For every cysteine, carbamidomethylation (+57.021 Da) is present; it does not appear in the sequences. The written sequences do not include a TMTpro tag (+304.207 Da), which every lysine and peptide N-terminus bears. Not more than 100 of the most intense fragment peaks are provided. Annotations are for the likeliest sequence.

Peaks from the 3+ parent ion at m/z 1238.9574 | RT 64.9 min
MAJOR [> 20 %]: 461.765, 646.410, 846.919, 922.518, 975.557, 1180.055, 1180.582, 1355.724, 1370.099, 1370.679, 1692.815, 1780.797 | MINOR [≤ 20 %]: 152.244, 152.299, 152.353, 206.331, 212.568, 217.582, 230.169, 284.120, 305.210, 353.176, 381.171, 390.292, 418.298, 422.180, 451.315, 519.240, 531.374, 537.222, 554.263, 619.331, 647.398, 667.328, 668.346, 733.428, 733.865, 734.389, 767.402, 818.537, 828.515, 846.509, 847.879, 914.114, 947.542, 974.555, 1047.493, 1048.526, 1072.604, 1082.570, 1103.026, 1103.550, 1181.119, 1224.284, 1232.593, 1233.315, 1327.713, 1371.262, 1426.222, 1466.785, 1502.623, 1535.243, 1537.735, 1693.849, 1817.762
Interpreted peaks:
  451.315 y1
  922.518 y5
  461.765 y5++
  619.331 y8++
  733.865 y10++
  1692.815 y12
  846.919 y12++
  1103.550 y17++
  1180.582 y19++
  1370.679 y23++
  1535.243 y26++
  418.298 b1
  531.374 b2
  646.410 b3
  733.428 b4
  846.509 b5
  975.557 b6
  1072.604 b7
  1355.724 b10
  1693.849 b14
  668.346 y9-NH3++
  828.515 b5-H2O
  1233.315 precursor-NH3+++
  284.120 int. PGE
  381.171 int. EPPG
  305.210 cleaved tag
Likeliest peptide: LLDSLEPPGEPGPSTN(deam)IPENDTVDGREEK
Conf.: 0.70
Close rivals: LLDSLEPPGEPGPSTNIPENDTVDGREEK picked at isotope +1 (0.15); something else (0.15)
A deamidated peptide is hard to tell from a heavier isotope of the unmodified one.
Source protein: Protein TFG (TFG, Q92734)
Protein positions: 119-147
Organism: Homo sapiens

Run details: The study's record names Homo sapiens and Bos taurus. Experimental condition: strain: Expi293; material: cell line tryptic peptides; treatment: Tris quench. Digestion was done with trypsin. MS instrument: Orbitrap Ascend | fragmentation: HCD.